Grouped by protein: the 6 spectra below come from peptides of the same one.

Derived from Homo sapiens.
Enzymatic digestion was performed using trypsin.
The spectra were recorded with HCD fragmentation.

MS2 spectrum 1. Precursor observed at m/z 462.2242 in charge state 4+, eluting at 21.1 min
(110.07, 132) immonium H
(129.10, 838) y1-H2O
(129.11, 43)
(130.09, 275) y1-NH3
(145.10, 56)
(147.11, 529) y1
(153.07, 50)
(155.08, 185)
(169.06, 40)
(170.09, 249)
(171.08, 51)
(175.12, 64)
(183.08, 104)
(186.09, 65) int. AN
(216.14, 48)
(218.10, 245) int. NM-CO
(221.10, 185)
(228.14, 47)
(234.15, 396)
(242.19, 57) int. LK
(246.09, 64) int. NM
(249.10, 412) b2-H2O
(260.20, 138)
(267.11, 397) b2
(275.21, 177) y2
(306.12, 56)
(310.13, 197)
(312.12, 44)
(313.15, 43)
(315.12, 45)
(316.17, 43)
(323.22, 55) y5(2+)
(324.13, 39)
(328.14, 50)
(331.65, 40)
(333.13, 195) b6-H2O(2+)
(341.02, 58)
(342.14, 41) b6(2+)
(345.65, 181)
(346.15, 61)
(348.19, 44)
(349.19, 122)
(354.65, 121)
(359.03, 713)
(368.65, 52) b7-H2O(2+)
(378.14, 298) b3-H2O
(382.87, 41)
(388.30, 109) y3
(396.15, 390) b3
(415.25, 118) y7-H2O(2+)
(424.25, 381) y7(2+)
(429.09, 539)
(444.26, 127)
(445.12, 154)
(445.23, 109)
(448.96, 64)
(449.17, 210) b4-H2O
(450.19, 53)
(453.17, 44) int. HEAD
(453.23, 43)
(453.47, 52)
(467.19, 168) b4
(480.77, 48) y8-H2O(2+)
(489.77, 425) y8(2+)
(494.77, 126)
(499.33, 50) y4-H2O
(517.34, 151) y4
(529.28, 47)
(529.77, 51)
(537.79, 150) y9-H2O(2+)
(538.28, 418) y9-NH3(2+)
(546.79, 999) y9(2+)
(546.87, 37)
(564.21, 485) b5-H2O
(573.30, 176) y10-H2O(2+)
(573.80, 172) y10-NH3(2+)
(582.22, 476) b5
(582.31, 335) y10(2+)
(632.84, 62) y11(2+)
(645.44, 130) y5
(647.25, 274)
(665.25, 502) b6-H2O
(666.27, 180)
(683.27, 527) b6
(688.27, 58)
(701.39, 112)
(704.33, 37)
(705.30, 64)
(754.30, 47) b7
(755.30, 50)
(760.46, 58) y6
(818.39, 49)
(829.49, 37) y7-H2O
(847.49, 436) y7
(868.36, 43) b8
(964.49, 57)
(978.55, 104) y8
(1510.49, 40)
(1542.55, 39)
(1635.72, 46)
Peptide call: EHEADTANMSDKELKK - high

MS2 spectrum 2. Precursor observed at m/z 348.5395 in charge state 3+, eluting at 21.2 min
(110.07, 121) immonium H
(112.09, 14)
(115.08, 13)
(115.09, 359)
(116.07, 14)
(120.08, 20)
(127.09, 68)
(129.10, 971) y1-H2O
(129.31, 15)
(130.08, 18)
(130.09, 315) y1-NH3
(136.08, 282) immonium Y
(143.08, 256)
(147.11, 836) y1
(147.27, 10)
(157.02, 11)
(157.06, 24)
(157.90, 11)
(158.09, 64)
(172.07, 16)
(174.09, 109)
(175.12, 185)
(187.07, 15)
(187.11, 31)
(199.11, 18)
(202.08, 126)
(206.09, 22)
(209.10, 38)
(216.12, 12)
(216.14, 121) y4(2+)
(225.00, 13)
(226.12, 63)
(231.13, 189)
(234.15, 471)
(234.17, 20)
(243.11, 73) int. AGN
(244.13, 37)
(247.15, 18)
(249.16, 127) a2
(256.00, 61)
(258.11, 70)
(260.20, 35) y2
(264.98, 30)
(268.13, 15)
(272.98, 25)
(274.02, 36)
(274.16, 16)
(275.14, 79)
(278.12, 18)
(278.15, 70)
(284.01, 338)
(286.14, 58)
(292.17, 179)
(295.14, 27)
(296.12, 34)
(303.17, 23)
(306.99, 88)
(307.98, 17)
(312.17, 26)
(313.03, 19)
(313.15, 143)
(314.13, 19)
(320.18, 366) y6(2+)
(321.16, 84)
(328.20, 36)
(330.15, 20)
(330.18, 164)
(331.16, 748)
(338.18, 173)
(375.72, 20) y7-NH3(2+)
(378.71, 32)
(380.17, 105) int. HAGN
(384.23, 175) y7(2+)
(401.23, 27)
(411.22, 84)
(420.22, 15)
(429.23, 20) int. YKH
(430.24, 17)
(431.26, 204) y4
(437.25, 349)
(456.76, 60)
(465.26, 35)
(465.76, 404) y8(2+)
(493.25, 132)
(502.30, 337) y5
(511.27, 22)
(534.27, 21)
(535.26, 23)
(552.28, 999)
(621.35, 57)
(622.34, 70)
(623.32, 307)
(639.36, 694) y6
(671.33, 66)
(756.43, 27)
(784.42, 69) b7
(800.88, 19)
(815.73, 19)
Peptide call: IYKHAGNIK - high

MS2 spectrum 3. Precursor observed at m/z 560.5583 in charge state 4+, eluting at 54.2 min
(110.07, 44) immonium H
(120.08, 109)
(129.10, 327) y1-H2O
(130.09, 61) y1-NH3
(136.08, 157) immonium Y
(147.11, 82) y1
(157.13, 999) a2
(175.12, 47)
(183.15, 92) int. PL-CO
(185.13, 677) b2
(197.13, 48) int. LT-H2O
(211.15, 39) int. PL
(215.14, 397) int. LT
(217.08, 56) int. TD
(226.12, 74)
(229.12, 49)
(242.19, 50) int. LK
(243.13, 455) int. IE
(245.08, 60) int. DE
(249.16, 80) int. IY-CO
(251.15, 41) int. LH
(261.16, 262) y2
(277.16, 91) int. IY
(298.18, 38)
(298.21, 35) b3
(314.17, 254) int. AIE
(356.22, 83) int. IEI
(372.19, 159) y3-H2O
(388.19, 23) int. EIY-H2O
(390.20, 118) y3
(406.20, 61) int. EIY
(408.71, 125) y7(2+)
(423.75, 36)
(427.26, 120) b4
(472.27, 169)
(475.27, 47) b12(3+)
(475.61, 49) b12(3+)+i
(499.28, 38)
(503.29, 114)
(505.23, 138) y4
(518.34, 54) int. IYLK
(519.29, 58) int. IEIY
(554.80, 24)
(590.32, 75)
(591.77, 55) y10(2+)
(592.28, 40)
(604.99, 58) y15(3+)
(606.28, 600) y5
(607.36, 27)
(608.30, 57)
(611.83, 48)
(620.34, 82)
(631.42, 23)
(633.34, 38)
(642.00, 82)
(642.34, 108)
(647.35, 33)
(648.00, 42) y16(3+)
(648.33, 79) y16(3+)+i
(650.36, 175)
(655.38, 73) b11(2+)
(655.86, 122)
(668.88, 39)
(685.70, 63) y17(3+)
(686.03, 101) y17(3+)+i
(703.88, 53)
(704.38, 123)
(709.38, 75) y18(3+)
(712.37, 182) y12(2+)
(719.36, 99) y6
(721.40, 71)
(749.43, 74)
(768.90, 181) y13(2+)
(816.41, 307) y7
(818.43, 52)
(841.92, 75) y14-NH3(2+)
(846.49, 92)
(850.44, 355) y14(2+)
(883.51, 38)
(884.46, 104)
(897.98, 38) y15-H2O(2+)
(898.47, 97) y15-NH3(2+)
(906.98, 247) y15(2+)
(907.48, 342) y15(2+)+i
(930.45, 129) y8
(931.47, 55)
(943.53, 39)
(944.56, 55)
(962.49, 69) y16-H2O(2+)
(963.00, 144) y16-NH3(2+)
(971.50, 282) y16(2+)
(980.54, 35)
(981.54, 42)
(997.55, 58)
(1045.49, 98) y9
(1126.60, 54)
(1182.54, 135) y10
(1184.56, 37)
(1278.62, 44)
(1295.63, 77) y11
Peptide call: IAIEIYLKLHDNPLTDENK - high

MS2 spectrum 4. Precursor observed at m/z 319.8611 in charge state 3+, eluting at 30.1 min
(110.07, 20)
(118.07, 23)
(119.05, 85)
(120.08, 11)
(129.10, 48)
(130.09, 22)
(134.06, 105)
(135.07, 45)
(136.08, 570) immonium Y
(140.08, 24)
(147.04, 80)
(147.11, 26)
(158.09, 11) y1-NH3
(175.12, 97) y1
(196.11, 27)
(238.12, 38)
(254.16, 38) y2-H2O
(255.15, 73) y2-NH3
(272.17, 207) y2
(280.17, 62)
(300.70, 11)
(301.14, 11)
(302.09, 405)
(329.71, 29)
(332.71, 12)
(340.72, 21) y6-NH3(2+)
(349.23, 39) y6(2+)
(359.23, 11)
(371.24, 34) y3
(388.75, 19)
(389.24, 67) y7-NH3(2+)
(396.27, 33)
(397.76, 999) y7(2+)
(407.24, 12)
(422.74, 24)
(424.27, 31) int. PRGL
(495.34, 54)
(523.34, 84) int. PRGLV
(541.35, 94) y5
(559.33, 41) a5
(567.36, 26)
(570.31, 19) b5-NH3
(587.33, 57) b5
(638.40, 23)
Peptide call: YPRGLVPR - high

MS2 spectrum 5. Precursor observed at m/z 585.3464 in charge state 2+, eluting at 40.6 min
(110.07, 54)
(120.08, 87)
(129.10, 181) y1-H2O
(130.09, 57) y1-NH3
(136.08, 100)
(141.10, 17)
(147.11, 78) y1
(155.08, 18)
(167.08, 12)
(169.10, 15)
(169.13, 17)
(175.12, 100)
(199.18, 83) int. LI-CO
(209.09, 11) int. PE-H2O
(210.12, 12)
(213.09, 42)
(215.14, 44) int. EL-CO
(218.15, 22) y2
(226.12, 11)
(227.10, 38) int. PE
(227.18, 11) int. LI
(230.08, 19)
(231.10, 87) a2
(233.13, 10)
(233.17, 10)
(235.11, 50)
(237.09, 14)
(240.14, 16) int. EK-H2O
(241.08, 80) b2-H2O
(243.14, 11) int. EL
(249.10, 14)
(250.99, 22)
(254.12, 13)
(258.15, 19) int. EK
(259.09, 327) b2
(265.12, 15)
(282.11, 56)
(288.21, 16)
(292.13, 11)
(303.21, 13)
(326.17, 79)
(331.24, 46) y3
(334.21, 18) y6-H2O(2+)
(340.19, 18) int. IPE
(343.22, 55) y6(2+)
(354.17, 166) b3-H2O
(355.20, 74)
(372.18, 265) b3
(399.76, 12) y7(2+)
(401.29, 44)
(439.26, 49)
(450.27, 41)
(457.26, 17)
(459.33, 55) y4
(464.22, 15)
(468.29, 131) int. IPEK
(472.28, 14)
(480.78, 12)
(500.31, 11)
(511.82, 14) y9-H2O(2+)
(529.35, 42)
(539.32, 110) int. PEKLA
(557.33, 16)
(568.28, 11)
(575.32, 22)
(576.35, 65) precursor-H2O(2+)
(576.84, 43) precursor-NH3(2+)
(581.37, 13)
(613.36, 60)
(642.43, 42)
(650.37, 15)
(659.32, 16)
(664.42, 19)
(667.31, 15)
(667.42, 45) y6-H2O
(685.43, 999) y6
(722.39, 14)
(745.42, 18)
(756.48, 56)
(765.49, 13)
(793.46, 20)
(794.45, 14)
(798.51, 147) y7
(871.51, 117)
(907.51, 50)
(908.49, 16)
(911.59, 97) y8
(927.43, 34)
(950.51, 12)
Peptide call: EELIPEKLAK - high

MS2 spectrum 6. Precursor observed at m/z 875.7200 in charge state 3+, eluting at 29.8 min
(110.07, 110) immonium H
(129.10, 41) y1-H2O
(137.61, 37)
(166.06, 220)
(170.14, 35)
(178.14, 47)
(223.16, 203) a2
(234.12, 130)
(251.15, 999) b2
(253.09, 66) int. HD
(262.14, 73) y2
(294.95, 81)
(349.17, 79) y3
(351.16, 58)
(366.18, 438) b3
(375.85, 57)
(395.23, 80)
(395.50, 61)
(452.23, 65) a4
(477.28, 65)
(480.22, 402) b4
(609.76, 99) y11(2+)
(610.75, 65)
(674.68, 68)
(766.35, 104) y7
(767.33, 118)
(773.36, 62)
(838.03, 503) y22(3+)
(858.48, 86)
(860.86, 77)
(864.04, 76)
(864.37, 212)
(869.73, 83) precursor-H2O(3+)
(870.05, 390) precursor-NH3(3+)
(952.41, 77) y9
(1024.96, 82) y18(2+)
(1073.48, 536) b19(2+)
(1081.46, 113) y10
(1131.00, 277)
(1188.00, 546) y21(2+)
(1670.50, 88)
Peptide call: LHDNPLTDEN[Deamidated]KEHEADTANMSDK - fairly high; or LHDN[Deamidated]PLTDENKEHEADTANMSDK - very low
The site of the modification is ambiguous.

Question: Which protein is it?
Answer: N-alpha-acetyltransferase 15, NatA auxiliary subunit (NAA15, Q9BXJ9).

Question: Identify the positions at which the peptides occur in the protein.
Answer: YPRGLVPR (287-294), IYKHAGNIK (417-425), IAIEIYLKLHDNPLTDENK (560-578), LHDNPLTDENKEHEADTANMSDK (568-590), EHEADTANMSDKELKK (579-594), EELIPEKLAK (640-649).

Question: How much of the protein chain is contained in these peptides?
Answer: They account for 62 of the protein's 866 residues (7%).